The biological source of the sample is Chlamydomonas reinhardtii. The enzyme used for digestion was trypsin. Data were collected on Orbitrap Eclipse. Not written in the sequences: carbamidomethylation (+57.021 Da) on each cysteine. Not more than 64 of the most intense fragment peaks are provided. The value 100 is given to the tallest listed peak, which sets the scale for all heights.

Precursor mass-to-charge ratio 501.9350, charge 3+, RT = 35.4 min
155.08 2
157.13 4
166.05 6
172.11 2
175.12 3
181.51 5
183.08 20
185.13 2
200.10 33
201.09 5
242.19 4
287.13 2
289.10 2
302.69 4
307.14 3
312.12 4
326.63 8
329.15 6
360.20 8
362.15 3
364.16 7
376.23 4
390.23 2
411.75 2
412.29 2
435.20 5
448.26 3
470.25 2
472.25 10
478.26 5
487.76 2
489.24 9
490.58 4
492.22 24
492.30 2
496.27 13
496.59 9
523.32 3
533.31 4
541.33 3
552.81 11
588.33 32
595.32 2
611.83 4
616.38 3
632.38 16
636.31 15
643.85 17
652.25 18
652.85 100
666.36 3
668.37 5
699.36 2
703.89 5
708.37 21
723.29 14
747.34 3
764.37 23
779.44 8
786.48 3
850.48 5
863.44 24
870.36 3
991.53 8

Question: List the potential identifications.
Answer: AQEALKVQFEANR
Reliability: high, 99%

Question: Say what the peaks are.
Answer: [(157.13, "AL-CO internal"), (172.11, "a2"), (175.12, "y1"), (183.08, "b2-NH3"), (185.13, "AL internal"), (200.10, "b2"), (201.09, "EA internal"), (242.19, "LK internal"), (312.12, "b3-NH3"), (329.15, "b3"), (360.20, "y3"), (412.29, "ALKV internal"), (478.26, "y12^3"), (487.76, "y8-NH3^2"), (489.24, "y4"), (496.27, "y8^2"), (552.81, "y9^2"), (588.33, "y10^2"), (636.31, "y5"), (643.85, "y11-H2O^2"), (652.85, "y11^2"), (708.37, "y12-NH3^2"), (747.34, "y6-NH3"), (764.37, "y6"), (850.48, "b8-H2O"), (863.44, "y7"), (991.53, "y8")]